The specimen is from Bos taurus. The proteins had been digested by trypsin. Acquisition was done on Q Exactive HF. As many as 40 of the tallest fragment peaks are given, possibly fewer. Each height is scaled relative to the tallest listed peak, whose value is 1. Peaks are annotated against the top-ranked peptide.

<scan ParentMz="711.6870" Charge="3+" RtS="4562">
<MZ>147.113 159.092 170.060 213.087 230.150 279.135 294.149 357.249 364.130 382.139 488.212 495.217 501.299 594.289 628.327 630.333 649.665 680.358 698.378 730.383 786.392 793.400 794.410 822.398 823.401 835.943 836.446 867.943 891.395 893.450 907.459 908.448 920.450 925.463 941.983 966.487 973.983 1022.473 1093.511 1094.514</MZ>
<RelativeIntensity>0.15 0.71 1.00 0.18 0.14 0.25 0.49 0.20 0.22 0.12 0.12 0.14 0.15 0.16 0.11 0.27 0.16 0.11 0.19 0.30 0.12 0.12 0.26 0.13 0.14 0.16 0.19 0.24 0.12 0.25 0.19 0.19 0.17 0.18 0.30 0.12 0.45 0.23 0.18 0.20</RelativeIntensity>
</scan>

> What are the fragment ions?
y1 147.113 | W immonium 159.092 | y2-CH4SO 230.150 | y2 294.149 | internal-PDFQ 488.212 | y10²⁺ 630.333 | y12-CH4SO²⁺ 698.378 | y12²⁺ 730.383 | y13²⁺ 794.410 | y14-CH4SO²⁺ 835.943 | y14-CH4SO²⁺ 13C 836.446 | y14²⁺ 867.943 | y7 891.395 | b15²⁺ 920.450 | y15²⁺ 925.463 | y16-CH4SO²⁺ 941.983 | y16²⁺ 973.983

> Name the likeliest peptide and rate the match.
- WPDFQTVVIRPQEQDM[Oxidation]K (very strong, 99%)

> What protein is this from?
Glycine N-acyltransferase (GLYAT, Q2KIR7), residues 49 to 65; the same sequence is also encoded elsewhere (other genes: 1).